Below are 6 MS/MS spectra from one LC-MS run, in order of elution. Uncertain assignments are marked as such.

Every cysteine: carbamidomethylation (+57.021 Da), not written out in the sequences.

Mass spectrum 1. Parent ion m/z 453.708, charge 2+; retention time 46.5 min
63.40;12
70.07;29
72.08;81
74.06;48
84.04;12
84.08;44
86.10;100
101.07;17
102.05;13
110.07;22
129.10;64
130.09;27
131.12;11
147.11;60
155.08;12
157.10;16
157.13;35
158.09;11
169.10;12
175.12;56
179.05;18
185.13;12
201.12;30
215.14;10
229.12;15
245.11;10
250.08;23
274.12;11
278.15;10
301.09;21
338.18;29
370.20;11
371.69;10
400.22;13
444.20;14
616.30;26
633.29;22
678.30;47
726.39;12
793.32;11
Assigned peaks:
175.12 y1 +R
633.29 y5
793.32 y6 +C
274.12 b2 +LC
158.09 y1-NH3
84.04 imm(E-H2O)
86.10 imm(L/I)
101.07 imm(Q)
102.05 imm(E)
Top candidate: LCEQNSR
Probability: 25%
Other contenders: other 75%

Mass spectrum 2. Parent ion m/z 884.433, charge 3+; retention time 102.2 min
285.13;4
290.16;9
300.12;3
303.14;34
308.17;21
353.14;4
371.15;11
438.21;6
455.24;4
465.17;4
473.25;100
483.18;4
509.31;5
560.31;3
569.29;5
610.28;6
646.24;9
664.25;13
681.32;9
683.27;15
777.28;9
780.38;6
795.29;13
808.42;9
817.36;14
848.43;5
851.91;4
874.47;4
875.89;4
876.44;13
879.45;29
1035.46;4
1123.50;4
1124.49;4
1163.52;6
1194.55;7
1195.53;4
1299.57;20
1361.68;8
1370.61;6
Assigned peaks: no ion series assigned
Top candidate: no reliable match

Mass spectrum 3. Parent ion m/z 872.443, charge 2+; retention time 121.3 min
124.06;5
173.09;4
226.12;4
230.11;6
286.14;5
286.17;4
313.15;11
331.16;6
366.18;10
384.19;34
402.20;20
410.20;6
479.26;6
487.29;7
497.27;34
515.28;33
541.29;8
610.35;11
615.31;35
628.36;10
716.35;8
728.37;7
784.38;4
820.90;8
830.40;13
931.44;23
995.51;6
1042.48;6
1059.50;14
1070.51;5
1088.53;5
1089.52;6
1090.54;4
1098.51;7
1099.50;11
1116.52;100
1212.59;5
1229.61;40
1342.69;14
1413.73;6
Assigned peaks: no ion series assigned
Top candidate: unidentified

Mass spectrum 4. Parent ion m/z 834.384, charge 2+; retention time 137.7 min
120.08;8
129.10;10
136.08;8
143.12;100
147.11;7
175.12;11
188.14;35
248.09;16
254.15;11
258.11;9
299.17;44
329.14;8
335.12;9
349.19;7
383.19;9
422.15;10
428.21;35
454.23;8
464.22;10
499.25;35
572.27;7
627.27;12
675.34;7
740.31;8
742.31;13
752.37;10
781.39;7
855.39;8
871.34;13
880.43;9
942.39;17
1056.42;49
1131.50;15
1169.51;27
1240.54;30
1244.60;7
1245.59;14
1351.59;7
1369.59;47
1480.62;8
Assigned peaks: no ion series assigned
Top candidate: not identified

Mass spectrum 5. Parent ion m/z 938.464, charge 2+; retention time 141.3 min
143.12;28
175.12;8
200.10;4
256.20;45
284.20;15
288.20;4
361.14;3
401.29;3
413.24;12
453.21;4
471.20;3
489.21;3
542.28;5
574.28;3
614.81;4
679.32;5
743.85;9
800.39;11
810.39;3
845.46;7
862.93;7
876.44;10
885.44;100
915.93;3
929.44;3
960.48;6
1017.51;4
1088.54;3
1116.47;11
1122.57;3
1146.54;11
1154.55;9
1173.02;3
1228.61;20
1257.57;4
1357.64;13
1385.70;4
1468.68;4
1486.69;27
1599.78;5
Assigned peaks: no ion series assigned
Top candidate: none found

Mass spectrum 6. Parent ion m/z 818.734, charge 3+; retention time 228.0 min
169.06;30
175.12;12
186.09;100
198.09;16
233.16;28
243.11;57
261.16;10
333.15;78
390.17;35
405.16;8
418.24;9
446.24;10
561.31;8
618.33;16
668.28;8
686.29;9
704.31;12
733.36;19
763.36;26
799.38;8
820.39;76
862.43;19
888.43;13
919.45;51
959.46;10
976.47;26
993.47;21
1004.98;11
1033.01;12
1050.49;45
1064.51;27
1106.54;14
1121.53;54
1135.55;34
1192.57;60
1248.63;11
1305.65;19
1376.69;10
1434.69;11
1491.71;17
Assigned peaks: no ion series assigned
Top candidate: none found

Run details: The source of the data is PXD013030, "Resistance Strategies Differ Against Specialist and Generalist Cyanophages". The sample: organism: Synechococcus; treatment: cyanophage infection. Peptides were generated by digestion with trypsin. Which instrument and fragmentation? Q Exactive and HCD.